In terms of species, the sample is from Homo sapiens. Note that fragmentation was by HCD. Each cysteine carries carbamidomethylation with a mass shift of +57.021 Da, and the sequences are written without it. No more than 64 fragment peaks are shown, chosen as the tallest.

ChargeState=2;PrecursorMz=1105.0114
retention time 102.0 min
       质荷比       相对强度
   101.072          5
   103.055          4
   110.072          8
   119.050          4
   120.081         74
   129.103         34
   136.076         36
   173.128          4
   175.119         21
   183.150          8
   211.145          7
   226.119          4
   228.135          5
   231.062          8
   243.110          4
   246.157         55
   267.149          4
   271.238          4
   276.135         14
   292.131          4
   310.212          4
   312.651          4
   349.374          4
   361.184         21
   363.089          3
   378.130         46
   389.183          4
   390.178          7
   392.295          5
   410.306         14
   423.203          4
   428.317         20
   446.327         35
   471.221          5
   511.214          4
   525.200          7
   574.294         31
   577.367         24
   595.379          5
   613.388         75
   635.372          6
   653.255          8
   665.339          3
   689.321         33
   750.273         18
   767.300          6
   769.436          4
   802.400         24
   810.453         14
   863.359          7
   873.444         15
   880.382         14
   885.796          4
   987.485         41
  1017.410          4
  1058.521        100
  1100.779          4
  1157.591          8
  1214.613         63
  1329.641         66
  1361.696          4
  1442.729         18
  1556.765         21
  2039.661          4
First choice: DDFFQNLDGVANALDNVDAR (confidence 99%)
Mods: none | Elemental formula: C94H141N27O35 | Calculated mass: 2208.0083 Da | Intensity explained: 67% | Cleavages seen: 17 of 19 | Protein: Ubiquitin-like modifier-activating enzyme 1 (UBA1, P22314) | Position in protein: 562-581 | Organism: Homo sapiens | Order not shown by the fragments: N16-V17
Assigned peaks: immonium Q at 101.07, immonium F at 120.08, y1 at 175.12, int. NL at 228.14, b2 at 231.06, int. QN at 243.11, y2 at 246.16, int. FQ at 276.14, y3 at 361.18, b3 at 378.13, int. FQN at 390.18, int. FFQ at 423.20, int. QNLD at 471.22, b4 at 525.20, y5 at 574.29, b5 at 653.26, y6 at 689.32, b6-NH3 at 750.27, b6 at 767.30, y7 at 802.40, b7-NH3 at 863.36, y8 at 873.44, b7 at 880.38, y9 at 987.49, y10 at 1058.52, y11 at 1157.59, y12 at 1214.61, y13 at 1329.64, y14 at 1442.73, y15 at 1556.77